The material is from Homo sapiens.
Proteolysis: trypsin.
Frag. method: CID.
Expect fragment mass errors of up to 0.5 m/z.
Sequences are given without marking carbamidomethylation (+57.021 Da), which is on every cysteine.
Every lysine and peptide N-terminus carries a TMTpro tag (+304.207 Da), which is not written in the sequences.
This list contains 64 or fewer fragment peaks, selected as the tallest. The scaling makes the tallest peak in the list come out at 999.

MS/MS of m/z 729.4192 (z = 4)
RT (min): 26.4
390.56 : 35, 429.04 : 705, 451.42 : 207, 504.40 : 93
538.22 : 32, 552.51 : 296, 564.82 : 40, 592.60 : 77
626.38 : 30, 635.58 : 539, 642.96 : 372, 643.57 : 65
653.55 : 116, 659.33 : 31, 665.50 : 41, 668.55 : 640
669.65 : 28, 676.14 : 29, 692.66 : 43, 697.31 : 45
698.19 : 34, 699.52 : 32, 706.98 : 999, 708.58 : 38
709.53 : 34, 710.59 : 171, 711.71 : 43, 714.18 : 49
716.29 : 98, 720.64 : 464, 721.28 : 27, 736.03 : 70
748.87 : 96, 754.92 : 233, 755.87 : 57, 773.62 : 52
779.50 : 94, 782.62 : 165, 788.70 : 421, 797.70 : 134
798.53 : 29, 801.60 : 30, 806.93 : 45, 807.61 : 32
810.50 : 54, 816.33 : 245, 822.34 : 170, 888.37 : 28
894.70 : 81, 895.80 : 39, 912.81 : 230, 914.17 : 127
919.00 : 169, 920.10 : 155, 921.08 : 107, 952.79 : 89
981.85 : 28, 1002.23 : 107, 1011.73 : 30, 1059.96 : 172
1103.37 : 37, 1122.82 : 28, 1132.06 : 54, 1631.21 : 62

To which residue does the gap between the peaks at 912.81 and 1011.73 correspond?
Taking the difference yields 98.92, in agreement with valine (V), residue mass 99.07.

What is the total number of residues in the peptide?
The peptide has 15 residues.

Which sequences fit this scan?
KKDPETYEVDSGTTK (99%)

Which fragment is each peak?
y1: 451.42
y2: 552.51
b8^3 or y3-H2O: 635.58
b3^2: 642.96
y3: 653.55
b9^3: 668.55
b10^3: 706.98
y4: 710.59
y4 M+1: 711.71
b12^3: 754.92
y5-H2O: 779.50
b13^3: 788.70
y5: 797.70
y5 M+1: 798.53
y12^2: 816.33
b14^3: 822.34
b7^2: 888.37
y6-H2O: 894.70
y6-H2O M+1: 895.80
y6: 912.81
b8^2: 952.79
b9^2: 1002.23
y7: 1011.73
b10^2: 1059.96
b11^2: 1103.37

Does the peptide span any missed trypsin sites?
2; cleavage was missed after K1 and K2.